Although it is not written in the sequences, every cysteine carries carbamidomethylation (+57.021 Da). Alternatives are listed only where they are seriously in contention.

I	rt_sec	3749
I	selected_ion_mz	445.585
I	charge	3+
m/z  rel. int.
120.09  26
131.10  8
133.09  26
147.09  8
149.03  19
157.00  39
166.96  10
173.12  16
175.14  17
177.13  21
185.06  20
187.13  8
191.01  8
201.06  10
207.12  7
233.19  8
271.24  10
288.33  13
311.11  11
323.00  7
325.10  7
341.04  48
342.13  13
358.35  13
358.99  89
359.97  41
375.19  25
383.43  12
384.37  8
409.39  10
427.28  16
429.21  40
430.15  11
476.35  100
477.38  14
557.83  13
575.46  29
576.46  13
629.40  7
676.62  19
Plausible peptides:
1. ALQAAGFTVTSIR	very high, 99%
PTMs: none | Chemical formula: C59H99N17O18 | Theoretical neutral mass: 1333.7354 Da | Intensity explained: 43% | Taxon: Methylorubrum extorquens | Observed mass: 1333.733 Da
Fragment assignments: y4 476.35, a2 or y1-H2O 157.00, y5 575.46, imm(F) 120.09, y3 375.19, b2 185.06, y6 676.62, y1 175.14, a5 427.28, y4+i 477.38, y2 288.33, y3-NH3 358.35, y5+i 576.46, y2-NH3 271.24

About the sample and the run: Source species: Methylorubrum extorquens PA1. Recorded for this sample: strain: PA1; material: bacterial cells. Proteolysis was carried out with trypsin. Setup: Orbitrap Fusion, HCD. Low-resolution MS/MS; allow 0.5 m/z on fragment masses.